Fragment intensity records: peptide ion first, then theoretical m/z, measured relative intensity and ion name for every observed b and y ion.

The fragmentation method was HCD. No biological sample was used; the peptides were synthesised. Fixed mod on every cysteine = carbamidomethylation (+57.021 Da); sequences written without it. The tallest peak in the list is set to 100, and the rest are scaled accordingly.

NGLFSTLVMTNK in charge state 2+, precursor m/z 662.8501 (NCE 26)
(1040.544) 100 y9
(285.156) 77 b3
(893.476) 55 y8
(172.072) 30 b2
(493.244) 17 y4
(592.312) 16 y5
(806.444) 14 y7
(362.203) 11 y3
(705.396) 11 y6
(432.224) 8 b4
(1153.629) 6 y10
(261.156) 5 y2
(147.113) 3 y1
(520.776) 3 y9++
(519.256) 2 b5
(577.318) 2 y10++
(733.388) 2 b7
(832.456) 2 b8
(1210.650) 1 y11

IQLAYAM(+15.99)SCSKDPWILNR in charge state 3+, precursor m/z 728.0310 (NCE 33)
(798.462) 100 y6
(242.150) 68 b2
(914.429) 25 y15++
(402.246) 24 y3
(970.971) 24 y16++
(878.911) 19 y14++
(913.489) 18 y7
(797.379) 16 y13++
(355.234) 13 b3
(175.119) 11 y1
(761.861) 11 y12++
(515.330) 10 y4
(688.343) 10 y11++
(289.162) 8 y2
(1041.584) 7 y8
(1128.616) 7 y9
(1375.679) 7 y11
(1288.647) 4 y10
(644.827) 3 y10++

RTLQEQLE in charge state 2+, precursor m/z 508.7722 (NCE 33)
(756.400) 100 b6
(628.341) 61 b5
(499.299) 58 b4
(148.060) 45 y1
(371.240) 29 b3
(261.145) 26 y2
(869.484) 19 b7
(314.674) 14 b5++
(250.153) 10 b4++
(258.156) 4 b2
(435.246) 3 b7++
(378.704) 1 b6++

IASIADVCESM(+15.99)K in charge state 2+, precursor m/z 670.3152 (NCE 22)
(955.386) 100 y8
(884.349) 59 y7
(1155.502) 51 y10
(185.128) 41 b2
(578.255) 41 y10++
(272.160) 31 b3
(769.322) 18 y6
(1068.470) 17 y9
(385.245) 14 b4
(456.282) 13 b5
(613.773) 12 y11++
(381.180) 10 y3
(1226.539) 9 y11
(510.223) 8 y4
(571.309) 7 b6
(478.197) 5 y8++
(534.739) 5 y9++
(147.113) 4 y1
(294.148) 3 y2
(959.450) 2 b9
(830.408) 1 b8

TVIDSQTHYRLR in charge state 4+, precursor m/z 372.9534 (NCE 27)
(588.299) 100 y9++
(530.786) 59 y8++
(201.123) 16 b2
(423.241) 12 y6++
(372.717) 7 y5++
(487.270) 7 y7++
(644.841) 5 y10++
(175.119) 4 y1
(430.230) 3 y10+++
(304.187) 2 y4++
(354.193) 2 y8+++
(392.535) 2 y9+++

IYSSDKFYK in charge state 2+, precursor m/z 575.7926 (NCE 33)
(874.430) 100 y7
(147.113) 44 y1
(1037.494) 44 y8
(277.155) 28 b2
(519.251) 21 y8++
(585.340) 20 y4
(457.245) 19 y3
(787.398) 18 y6
(310.176) 11 y2
(437.719) 9 y7++
(364.187) 2 b3

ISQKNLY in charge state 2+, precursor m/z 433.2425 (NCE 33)
(571.320) 100 b5
(182.081) 89 y1
(752.394) 49 y6
(537.303) 42 y4
(201.123) 35 b2
(665.362) 11 y5
(457.277) 10 b4
(409.208) 9 y3
(684.404) 9 b6
(295.165) 7 y2

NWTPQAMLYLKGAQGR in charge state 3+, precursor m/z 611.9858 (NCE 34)
(716.890) 100 y13++
(488.258) 60 y5
(301.130) 55 b2
(175.119) 53 y1
(892.500) 52 y8
(616.353) 40 y6
(767.414) 38 y14++
(729.437) 32 y7
(1005.584) 30 y9
(1136.625) 27 y10
(1207.662) 24 y11
(604.334) 18 y11++
(668.364) 14 y12++
(402.177) 11 b3
(1335.720) 11 y12
(860.454) 8 y15++
(1659.831) 8 b15
(568.816) 6 y10++

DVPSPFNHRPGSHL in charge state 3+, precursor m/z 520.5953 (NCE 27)
(673.342) 100 y12++
(581.299) 68 y10++
(624.815) 24 y11++
(215.103) 15 b2
(510.267) 6 y5
(132.102) 4 y1
(532.773) 3 y9++
(459.239) 1 y8++
(803.427) 1 y7

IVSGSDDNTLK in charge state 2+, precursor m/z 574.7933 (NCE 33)
(936.427) 100 y9
(213.160) 24 b2
(849.395) 12 y8
(1035.495) 9 y10
(475.287) 7 y4
(590.314) 6 y5
(792.373) 6 y7
(361.245) 4 y3
(705.341) 4 y6
(147.113) 2 y1
(260.197) 2 y2
(300.192) 2 b3

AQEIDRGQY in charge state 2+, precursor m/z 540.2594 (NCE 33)
(880.416) 100 y7
(200.103) 65 b2
(751.373) 40 y6
(638.289) 27 y5
(329.146) 18 b3
(182.081) 13 y1
(523.262) 13 y4
(898.438) 7 b8
(713.358) 2 b6
(770.379) 2 b7

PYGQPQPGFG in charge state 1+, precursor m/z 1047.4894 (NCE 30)
(377.182) 100 y4
(446.203) 46 b4
(602.293) 29 y6
(671.315) 21 b6
(261.123) 12 b2
(543.256) 10 b5
(318.145) 8 b3
(223.108) 6 y2
(972.457) 4 b9
(280.129) 3 y3

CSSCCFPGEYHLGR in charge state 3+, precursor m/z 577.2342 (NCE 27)
(464.735) 100 y8++
(928.464) 92 y8
(741.816) 43 y12++
(248.070) 36 b2
(538.270) 32 y9++
(618.285) 29 y10++
(645.347) 27 y5
(698.300) 25 y11++
(831.411) 21 y7
(482.283) 20 y4
(785.332) 15 y13++
(655.163) 13 b5
(1075.532) 13 y9
(323.177) 12 y5++
(335.102) 12 b3
(175.119) 11 y1
(345.224) 11 y3
(774.389) 10 y6
(232.140) 9 y2
(241.645) 4 y4++
(416.209) 4 y7++
(802.232) 4 b6
(495.133) 3 b4
(1235.563) 3 y10

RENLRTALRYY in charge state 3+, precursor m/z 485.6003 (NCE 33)
(786.414) 100 y6
(182.081) 73 y1
(400.194) 64 b3
(649.846) 59 y10++
(685.367) 55 y5
(513.278) 45 b4
(585.325) 45 y9++
(614.330) 45 y4
(335.193) 36 b5++
(477.778) 36 b8++
(421.236) 27 b7++
(345.145) 23 y2
(286.151) 18 b2
(385.717) 14 b6++
(501.246) 14 y3
(528.303) 9 y8++